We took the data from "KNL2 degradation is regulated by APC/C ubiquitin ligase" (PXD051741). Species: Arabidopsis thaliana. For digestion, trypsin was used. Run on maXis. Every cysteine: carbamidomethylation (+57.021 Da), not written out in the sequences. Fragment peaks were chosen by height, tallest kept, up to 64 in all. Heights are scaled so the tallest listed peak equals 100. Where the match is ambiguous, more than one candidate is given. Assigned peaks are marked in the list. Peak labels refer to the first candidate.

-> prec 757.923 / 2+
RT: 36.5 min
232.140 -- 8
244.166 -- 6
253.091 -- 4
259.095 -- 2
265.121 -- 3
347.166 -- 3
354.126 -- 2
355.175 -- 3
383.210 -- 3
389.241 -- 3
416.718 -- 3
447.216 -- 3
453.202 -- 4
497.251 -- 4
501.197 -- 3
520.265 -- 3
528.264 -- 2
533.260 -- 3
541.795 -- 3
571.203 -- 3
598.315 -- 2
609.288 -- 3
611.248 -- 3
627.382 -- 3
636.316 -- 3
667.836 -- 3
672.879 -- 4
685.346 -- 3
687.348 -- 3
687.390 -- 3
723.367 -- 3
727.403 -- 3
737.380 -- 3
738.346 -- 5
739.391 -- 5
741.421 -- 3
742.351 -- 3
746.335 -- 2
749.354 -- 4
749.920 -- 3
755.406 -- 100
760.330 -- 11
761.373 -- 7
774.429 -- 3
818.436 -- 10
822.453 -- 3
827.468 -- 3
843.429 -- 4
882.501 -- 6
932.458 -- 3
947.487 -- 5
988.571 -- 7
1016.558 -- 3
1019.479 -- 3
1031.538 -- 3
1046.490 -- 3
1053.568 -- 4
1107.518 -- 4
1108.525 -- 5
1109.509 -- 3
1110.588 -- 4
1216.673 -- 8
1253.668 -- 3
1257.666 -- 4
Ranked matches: unidentified
Observed mass: 1513.831 Da